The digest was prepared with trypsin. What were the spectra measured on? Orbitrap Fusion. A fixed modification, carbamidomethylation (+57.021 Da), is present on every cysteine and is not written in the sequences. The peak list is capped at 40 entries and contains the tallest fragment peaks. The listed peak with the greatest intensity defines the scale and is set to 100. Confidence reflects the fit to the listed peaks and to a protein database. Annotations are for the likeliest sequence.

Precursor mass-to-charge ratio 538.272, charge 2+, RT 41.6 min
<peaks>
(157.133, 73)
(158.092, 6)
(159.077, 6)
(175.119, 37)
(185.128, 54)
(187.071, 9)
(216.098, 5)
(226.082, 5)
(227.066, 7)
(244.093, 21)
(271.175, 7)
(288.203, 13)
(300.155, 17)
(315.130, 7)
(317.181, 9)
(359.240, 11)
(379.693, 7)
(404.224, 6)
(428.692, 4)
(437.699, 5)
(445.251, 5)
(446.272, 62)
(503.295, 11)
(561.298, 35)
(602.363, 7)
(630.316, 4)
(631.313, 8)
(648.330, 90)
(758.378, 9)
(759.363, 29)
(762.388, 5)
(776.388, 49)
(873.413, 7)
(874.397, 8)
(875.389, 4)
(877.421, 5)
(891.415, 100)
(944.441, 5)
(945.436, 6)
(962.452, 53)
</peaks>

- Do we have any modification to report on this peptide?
  Nope.

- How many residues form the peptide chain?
  10 residues in total.

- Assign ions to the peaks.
  175.12 → y1
288.20 → y2
359.24 → y3
446.27 → y4
561.30 → y5
648.33 → y6
776.39 → y7
891.42 → y8
962.45 → y9
185.13 → b2
300.16 → b3
158.09 → y1-17
271.18 → y2-17
630.32 → y6-18
758.38 → y7-18
759.36 → y7-17
379.69 → y7-18(2+)
873.41 → y8-18
874.40 → y8-17
437.70 → y8-17(2+)
944.44 → y9-18
157.13 → a2
159.08 → internal SA
187.07 → internal AD
216.10 → internal QS
244.09 → internal DQ
945.44 → y9-18 iso1

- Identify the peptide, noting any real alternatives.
  - LADQSDSALR | firm
Likely co-fragmented peptide: AGADCVVTGAR, charge 2, m/z 538.76; its peaks: b4 315.13, y4 404.22, y5 503.30, y6 602.36, y7 762.39, y8 877.42